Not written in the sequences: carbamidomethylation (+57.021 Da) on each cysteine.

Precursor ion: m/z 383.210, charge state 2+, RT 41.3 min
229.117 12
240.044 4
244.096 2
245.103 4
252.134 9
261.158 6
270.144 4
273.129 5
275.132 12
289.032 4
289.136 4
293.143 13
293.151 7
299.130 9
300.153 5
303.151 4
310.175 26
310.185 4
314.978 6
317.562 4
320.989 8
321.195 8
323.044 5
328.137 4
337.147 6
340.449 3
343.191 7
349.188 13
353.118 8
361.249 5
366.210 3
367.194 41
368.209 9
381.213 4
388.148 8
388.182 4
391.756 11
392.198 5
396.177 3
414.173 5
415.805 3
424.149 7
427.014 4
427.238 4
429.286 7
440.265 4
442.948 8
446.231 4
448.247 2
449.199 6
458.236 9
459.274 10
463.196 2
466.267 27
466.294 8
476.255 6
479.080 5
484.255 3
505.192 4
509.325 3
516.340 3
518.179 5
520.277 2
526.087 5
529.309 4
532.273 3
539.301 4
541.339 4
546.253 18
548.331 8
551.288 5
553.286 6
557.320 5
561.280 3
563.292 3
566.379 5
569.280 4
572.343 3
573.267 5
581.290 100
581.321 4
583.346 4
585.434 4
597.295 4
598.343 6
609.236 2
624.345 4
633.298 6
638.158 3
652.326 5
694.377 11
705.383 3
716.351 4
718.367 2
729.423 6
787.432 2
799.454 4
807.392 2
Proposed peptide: ALDVGYK
Confidence: almost certain
Formula: C35H56N8O11
Monoisotopic mass: 764.4069 Da
Cleavages seen: 5 of 6
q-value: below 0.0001
Protein: Small ribosomal subunit protein mS42 (SPBC3H7.04, O74379)
Protein positions: 10-16
Organism: Schizosaccharomyces pombe
Neutral mass: 764.405 Da
Order not shown by the fragments: Y6-K7
Fragment matches: 293.151: y2-NH3, 300.153: b3, 310.175: y2, 367.194: y3, 381.213: b4-H2O, 466.267: y4, 563.292: y5-H2O, 581.290: y5, 694.377: y6

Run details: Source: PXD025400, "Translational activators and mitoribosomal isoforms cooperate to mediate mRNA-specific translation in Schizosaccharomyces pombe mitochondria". The analysed material came from Schizosaccharomyces pombe 927. Peptides were produced with trypsin as the protease. The instrument was timsTOF Pro.